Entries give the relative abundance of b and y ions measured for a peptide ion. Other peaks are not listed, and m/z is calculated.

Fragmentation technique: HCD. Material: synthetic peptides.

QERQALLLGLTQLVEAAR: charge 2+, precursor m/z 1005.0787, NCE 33
175.119	793	y1
246.156	43	y2
258.108	50	b2
317.193	745	y3
414.210	354	b3
446.236	169	y4
505.293	55	b9++
542.268	131	b4
545.304	44	y5
561.835	58	b10++
612.359	123	b11++
658.388	53	y6
676.388	132	b12++
726.389	121	b6
732.930	126	b13++
782.464	54	b14++
786.447	124	y7
839.473	178	b7
876.528	999	y16++
887.495	225	y8
941.049	43	y17++
952.557	270	b8
1000.579	48	y9
1009.579	171	b9
1057.600	641	y10
1122.663	67	b10
1170.684	423	y11
1223.711	65	b11
1283.768	310	y12
1351.769	46	b12
1396.852	178	y13
1467.889	121	y14
1595.948	161	y15
1692.964	138	b15
1835.039	41	b17

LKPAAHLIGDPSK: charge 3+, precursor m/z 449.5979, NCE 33
147.113	223	y1
234.145	154	y2
242.186	134	b2
309.690	15	b6++
331.198	999	y3
366.232	8	b7++
433.740	86	y8++
446.225	21	y4
469.259	73	y9++
503.246	145	y5
504.777	69	y10++
508.798	10	b10++
553.304	522	y11++
616.330	169	y6
617.351	60	y12++
729.414	158	y7
866.473	66	y8
937.510	40	y9
1008.547	24	y10

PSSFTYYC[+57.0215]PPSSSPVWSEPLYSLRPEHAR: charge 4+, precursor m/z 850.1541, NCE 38
175.119	497	y1
185.092	353	b2
246.156	89	y2
272.124	173	b3
383.209	403	y6++
383.215	403	y3
419.193	156	b4
520.240	188	b5
609.310	374	y5
669.867	999	y11++
683.304	247	b6
734.389	166	y12++
777.905	646	y13++
798.073	345	y21+++
846.367	106	b7
870.944	805	y14++
920.479	221	y15++
969.005	707	y16++
1006.398	90	b8
1012.521	194	y17++
1056.037	115	y18++
1099.553	220	y19++
1148.079	310	y20++
1196.606	132	y21++

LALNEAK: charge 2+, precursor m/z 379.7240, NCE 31
147.113	105	y1
185.128	376	b2
218.150	336	y2
287.663	15	y5++
298.213	9	b3
347.193	131	y3
461.235	366	y4
574.320	982	y5
645.357	999	y6

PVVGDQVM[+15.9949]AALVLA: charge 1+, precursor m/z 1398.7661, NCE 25
596.304	89	b6
695.372	212	b7
842.408	158	b8
913.445	206	b9
984.482	448	b10
1097.566	763	b11
1196.634	999	b12
1309.718	474	b13

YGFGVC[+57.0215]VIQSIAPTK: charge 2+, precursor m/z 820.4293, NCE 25
147.113	38	y1
221.092	77	b2
248.160	22	y2
345.213	542	y3
368.160	82	b3
416.250	358	y4
425.182	136	b4
524.250	216	b5
529.334	41	y5
558.808	39	y10++
608.342	20	y11++
616.366	192	y6
636.853	7	y12++
684.281	68	b6
710.387	245	y13++
738.898	66	y14++
744.425	267	y7
783.349	102	b7
857.509	396	y8
896.433	87	b8
956.578	240	y9
1024.492	60	b9
1111.524	34	b10
1116.608	999	y10
1215.677	132	y11
1224.608	52	b11
1272.698	317	y12
1295.645	140	b12
1419.766	19	y13
1476.788	14	y14
1493.746	14	b14

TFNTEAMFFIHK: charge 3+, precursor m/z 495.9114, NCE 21
147.113	21	y1
249.123	187	b2
272.666	8	y4++
284.172	30	y2
346.200	28	y5++
363.166	12	b3
397.256	20	y3
411.720	17	y6++
447.239	21	y7++
464.214	7	b4
511.760	31	y8++
544.324	56	y4
562.284	123	y9++
593.257	13	b5
619.305	999	y10++
664.294	27	b6
670.311	6	b11++
691.393	85	y5
692.840	158	y11++
795.334	10	b7
822.433	37	y6
893.470	47	y7
942.403	2	b8
1022.513	33	y8
1123.560	4	y9

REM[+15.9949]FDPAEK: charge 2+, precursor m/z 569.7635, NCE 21
147.113	67	y1
276.155	36	y2
396.671	8	b6++
444.245	999	y4
496.711	7	b8++
695.282	920	b5
863.372	43	b7
992.414	84	b8

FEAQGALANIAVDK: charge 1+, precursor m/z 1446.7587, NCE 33
147.113	136	y1
262.140	432	y2
277.118	668	b2
348.155	531	b3
361.208	363	y3
432.245	799	y4
476.214	502	b4
533.235	204	b5
545.329	535	y5
604.273	775	b6
659.372	999	y6
717.357	587	b7
730.409	908	y7
788.394	557	b8
843.493	433	y8
902.437	462	b9
914.531	175	y9
971.552	425	y10
1015.521	564	b10
1086.558	166	b11
1099.611	131	y11
1170.648	211	y12

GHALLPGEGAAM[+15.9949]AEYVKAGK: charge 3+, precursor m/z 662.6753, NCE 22
147.113	38	y1
195.088	554	b2
204.134	67	y2
266.125	360	b3
275.171	61	y3
379.209	271	b4
403.266	74	y4
416.719	83	b9++
433.243	24	y8++
452.238	131	b10++
487.756	117	b11++
492.293	531	b5
502.335	31	y5
506.760	112	y9++
542.279	146	y10++
561.274	147	b12++
577.797	44	y11++
589.346	18	b6
596.793	54	b13++
661.314	59	b14++
665.398	83	y6
699.340	33	y14++
742.846	68	b15++
747.867	999	y15++
775.410	37	b8
792.380	47	b16++
794.441	81	y7
804.409	251	y16++
832.431	45	b9
860.951	242	y17++
865.478	118	y8
891.946	24	b18++
896.469	510	y18++
903.468	67	b10
974.505	43	b11
1012.513	52	y9
1083.550	50	y10

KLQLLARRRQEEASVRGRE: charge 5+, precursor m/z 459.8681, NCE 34
148.060	390	y1
181.095	18	y3++
242.186	96	b2
304.162	49	y2
308.680	75	y5++
352.196	60	y6++
361.183	333	y3
370.245	27	b3
379.256	33	b9+++
387.714	999	y7++
439.560	467	y11+++
452.236	390	y8++
483.329	101	b4
491.594	202	y12+++
507.971	43	b12+++
516.757	205	y9++
517.284	148	y4
560.660	35	b14+++
567.307	75	y14+++
580.786	182	y10++
642.696	82	y16+++
703.385	53	y6

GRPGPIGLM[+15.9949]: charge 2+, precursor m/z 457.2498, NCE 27
166.053	999	y1
214.130	268	b2
233.132	6	b5++
279.137	133	y2
289.674	7	b6++
311.183	4	b3
318.185	66	b7++
336.159	123	y3
368.204	29	b4
374.727	103	b8++
449.243	13	y4
465.257	14	b5
546.296	37	y5
578.341	377	b6
603.317	10	y6
635.362	384	b7
700.370	343	y7
748.446	718	b8

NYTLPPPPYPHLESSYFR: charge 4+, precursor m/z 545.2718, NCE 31
175.119	108	y1
243.129	66	y3++
278.114	181	b2
379.161	96	b3
492.245	253	b4
498.245	94	y12+++
519.754	265	y8++
530.596	65	y13+++
562.947	60	y14+++
568.280	792	y9++
572.283	47	y4
589.298	238	b5
649.812	61	y10++
686.351	85	b6
688.679	243	y17+++
698.338	357	y11++
746.865	999	y12++
788.357	154	y6
795.391	117	y13++
901.441	230	y7
1038.500	76	y8
1135.553	186	y9